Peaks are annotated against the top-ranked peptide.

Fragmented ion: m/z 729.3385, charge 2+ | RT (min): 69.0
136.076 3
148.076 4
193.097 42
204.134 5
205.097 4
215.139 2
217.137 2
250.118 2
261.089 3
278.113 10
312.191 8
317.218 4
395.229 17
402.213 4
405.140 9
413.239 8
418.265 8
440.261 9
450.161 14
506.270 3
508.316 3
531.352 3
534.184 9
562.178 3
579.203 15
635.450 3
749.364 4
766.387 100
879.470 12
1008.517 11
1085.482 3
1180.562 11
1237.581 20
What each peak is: 506.270: y4 | 766.387: y6 | 879.470: y7 | 1008.517: y8 | 1180.562: y10 | 1237.581: y11 | 278.113: b2 | 450.161: b4 | 579.203: b5 | 402.213: y3-17 | 749.364: y6-17 | 193.097: a1 | 250.118: a2 | 136.076: Y immonium
Peptide call: [Carbamidomethyl]-YGGDEIPYSPFR (confidence 70%)
Neutral mass: 1456.662 Da

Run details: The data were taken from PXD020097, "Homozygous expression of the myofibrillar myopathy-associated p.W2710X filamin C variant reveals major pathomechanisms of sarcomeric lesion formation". Sample origin: Mus musculus. The enzyme used for digestion was trypsin. The data come from Q Exactive.